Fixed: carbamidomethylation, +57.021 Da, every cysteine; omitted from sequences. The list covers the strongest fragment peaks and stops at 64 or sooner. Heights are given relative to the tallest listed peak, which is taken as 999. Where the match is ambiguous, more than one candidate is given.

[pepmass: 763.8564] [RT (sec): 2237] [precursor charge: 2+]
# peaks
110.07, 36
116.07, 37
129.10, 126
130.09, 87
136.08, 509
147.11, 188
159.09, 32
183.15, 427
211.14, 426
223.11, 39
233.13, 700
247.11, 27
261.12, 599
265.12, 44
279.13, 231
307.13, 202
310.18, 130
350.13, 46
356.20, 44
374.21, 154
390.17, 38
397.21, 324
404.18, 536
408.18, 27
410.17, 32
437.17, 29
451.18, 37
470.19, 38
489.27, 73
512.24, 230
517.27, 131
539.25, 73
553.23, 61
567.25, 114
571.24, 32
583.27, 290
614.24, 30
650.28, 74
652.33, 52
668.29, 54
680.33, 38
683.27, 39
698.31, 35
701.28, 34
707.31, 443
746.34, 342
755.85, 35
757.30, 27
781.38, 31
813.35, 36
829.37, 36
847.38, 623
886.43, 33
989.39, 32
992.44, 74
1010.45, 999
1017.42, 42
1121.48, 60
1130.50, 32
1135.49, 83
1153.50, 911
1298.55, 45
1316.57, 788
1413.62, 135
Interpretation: LPYE(+14.02)YTYADSYK
ID confidence: 90%
Lower-ranked matches: none
Formula: C73H99N13O23
Theoretical neutral mass: 1525.6977 Da
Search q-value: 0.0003
Observed mass: 1525.698 Da
Order not shown by the fragments: none
Peak annotations:
  129.10 y_1-H2O
  130.09 y_1-NH3
  136.08 immonium Y
  147.11 y_1
  183.15 a_2
  211.14 b_2
  233.13 int(PY-CO)
  247.11 int(YT-H2O)
  261.12 int(PY)
  265.12 int(YT)
  279.13 int(YE(+14.02)-CO)
  307.13 int(YE(+14.02))
  310.18 y_2
  350.13 int(YAD)
  356.20 b_3-H2O
  374.21 b_3
  390.17 int(E(+14.02)YT-H2O)
  397.21 y_3
  404.18 int(PYE(+14.02))
  408.18 int(E(+14.02)YT)
  437.17 int(YADS)
  451.18 int(TYAD)
  470.19 int(YE(+14.02)Y)
  489.27 a_4
  512.24 y_4
  517.27 b_4
  567.25 int(PYE(+14.02)Y)
  571.24 int(YE(+14.02)YT)
  583.27 y_5
  652.33 a_5
  668.29 int(PYE(+14.02)YT)
  680.33 b_5
  698.31 y_11-H2O(2+)
  707.31 y_11(2+)
  746.34 y_6
  781.38 b_6
  829.37 y_7-H2O
  847.38 y_7
  992.44 y_8-H2O
  1010.45 y_8
  1130.50 b_9
  1135.49 y_9-H2O
  1153.50 y_9
  1298.55 y_10-H2O
  1316.57 y_10
  1413.62 y_11

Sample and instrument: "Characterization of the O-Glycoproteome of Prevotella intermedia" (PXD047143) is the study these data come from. Source organism: Prevotella intermedia ATCC 25611 = DSM 20706. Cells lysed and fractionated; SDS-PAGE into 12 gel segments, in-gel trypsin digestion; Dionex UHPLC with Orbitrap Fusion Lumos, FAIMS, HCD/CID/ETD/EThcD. Sample details: strain: ATCC 25611. The proteins were cleaved with trypsin. Note that the instrument was Orbitrap Fusion Lumos.